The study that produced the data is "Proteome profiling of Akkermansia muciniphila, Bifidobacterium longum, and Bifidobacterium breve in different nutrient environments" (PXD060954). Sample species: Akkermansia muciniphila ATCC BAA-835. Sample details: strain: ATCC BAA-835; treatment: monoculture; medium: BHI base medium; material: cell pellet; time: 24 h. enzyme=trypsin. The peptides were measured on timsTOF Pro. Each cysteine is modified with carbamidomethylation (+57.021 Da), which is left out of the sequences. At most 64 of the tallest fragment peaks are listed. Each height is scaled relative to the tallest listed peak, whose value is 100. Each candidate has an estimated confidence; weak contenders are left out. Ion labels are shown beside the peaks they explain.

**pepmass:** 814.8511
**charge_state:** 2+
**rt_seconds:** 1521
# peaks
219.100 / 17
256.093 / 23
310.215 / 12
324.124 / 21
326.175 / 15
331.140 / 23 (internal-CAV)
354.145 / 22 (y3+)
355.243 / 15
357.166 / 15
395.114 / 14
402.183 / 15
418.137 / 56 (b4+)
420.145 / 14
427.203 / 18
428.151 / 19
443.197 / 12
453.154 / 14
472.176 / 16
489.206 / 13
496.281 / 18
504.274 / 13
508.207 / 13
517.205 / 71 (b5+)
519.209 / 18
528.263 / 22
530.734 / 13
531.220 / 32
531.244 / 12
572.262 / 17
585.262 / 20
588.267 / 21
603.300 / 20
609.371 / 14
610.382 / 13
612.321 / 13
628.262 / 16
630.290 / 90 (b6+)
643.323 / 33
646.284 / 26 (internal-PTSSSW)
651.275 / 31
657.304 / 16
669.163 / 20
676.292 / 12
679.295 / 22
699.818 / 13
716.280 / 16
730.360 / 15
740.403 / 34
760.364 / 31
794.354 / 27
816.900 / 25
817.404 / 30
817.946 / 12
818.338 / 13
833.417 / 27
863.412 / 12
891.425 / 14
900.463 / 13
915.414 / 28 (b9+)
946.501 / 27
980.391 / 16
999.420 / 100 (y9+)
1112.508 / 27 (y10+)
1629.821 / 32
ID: ADCAVLPTSSSWFGM
How sure: 65%